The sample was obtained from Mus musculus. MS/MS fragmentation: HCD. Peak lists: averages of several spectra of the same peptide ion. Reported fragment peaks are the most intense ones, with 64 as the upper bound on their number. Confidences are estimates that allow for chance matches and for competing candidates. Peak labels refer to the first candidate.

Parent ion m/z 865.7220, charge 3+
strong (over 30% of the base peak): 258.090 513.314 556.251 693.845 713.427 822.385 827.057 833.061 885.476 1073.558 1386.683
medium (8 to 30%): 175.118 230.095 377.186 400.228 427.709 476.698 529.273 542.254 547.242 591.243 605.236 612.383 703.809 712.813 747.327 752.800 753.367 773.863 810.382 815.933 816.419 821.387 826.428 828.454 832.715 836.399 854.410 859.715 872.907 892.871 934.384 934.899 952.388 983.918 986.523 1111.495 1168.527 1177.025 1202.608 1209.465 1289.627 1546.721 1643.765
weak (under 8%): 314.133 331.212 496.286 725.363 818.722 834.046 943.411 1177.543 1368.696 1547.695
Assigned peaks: 175.12 = y(1), 513.31 = y(4), 612.38 = y(5), 713.43 = y(6), 828.45 = y(7), 885.48 = y(8), 986.52 = y(9), 1073.56 = y(10), 1202.61 = y(11), 1289.63 = y(12), 1386.68 = y(13), 693.85 = y(13)++, 1546.72 = y(14), 773.86 = y(14)++, 1643.77 = y(15), 822.39 = y(15)++, 872.91 = y(16)++, 331.21 = b(2), 952.39 = b(7), 476.70 = b(7)++, 1209.47 = b(9), 605.24 = b(9)++, 496.29 = y(4)-NH3, 400.23 = b(3)-H3PO4, 529.27 = b(4)-H3PO4, 753.37 = b(6)-H3PO4, 377.19 = b(6)-H3PO4++, 854.41 = b(7)-H3PO4, 934.38 = b(7)-H2O, 427.71 = b(7)-H3PO4++, 1111.50 = b(9)-H3PO4, 556.25 = b(9)-H3PO4++, 712.81 = b(12)-H3PO4++, 752.80 = b(12)-H2O++, 892.87 = b(16)-H3PO4++, 943.41 = b(17)-H3PO4++, 833.06 = parent-H3PO4+++, 859.72 = parent-H2O+++, 230.10 = int. PC(cam)-CO, 258.09 = int. PC(cam), 314.13 = int. PSE
Likeliest peptide: (itraq4)-SVS(ph)ESHTPC(cam)PSESTGDTVPLQR
Certainty: likely, 65%
Other contenders: (itraq4)-SVSES(ph)HTPC(cam)PSESTGDTVPLQR (long shot, 20%); (itraq4)-S(ph)VSESHTPC(cam)PSESTGDTVPLQR (long shot, 10%)
The site of the modification is ambiguous.
Source protein: TBC1 domain family member 22A (Tbc1d22a, Q8R5A6) | Protein's organism: Mus musculus